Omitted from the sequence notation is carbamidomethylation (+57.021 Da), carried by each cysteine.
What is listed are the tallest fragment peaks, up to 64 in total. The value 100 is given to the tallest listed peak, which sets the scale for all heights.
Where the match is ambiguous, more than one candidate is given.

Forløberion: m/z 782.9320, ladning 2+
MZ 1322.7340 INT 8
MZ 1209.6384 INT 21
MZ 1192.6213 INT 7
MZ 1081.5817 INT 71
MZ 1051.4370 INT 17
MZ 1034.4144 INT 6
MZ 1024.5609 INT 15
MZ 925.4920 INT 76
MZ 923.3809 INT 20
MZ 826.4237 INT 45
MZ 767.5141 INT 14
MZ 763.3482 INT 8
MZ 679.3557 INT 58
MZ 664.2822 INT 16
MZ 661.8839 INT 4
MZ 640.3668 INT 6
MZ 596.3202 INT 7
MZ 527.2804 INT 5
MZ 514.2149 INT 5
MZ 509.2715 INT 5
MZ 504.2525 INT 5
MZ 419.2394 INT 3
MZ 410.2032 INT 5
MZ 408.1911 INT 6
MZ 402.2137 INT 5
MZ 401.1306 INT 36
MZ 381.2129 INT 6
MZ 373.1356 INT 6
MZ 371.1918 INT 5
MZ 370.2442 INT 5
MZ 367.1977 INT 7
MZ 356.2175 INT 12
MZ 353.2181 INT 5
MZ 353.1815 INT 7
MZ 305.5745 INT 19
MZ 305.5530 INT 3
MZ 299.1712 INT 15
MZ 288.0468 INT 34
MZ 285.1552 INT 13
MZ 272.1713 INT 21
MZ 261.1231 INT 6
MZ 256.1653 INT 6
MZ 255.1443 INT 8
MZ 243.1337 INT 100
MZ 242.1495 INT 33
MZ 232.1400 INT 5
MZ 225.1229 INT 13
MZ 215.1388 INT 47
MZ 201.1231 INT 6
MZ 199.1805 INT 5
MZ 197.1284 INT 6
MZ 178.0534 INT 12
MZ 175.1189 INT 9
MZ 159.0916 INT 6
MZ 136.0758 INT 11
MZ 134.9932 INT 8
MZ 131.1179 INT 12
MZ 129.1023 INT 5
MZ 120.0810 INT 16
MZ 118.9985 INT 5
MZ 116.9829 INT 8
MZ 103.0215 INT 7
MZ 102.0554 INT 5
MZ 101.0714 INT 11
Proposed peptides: {"LELQGVVFPYFPR": "99%"}
PTMs: none; Formula: C77H113N17O18; Monoisotopic mass: 1563.8449 Da; Precursor error: +2.9 ppm; Backbone bonds with an ion: 10 of 12; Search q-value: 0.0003; Protein's organism: Mus musculus; Neutral mass: 1563.849 Da; Termini: one end was not made by the enzyme; Stretches of unproven order: L1-E2, P9-Y10
Assignments:
ion	m/z
imm Q	101.07
imm E	102.06
imm F	120.08
imm Y	136.08
y1	175.12
a2	215.14
b2-H2O	225.12
LQ internal	242.15
b2	243.13
y2-NH3	255.14
GVV internal	256.17
PY internal	261.12
y2	272.17
QGV internal	285.16
LQG internal	299.17
ELQ-H2O internal	353.18
b3	356.22
ELQ internal	371.19
y3-NH3	402.21
FPY internal	408.19
y3	419.24
b6	640.37
y5	679.36
y6	826.42
y7	925.49
y8	1024.56
y9	1081.58
y10-NH3	1192.62
y10	1209.64
y11	1322.73

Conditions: Organism: Mus musculus. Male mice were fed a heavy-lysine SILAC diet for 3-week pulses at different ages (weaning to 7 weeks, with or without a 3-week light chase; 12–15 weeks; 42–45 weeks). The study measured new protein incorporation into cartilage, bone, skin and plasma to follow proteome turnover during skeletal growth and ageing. Sample details: treatment: pulsed SILAC heavy lysine diet. Digestion: trypsin. MS2 fragmentation method: HCD.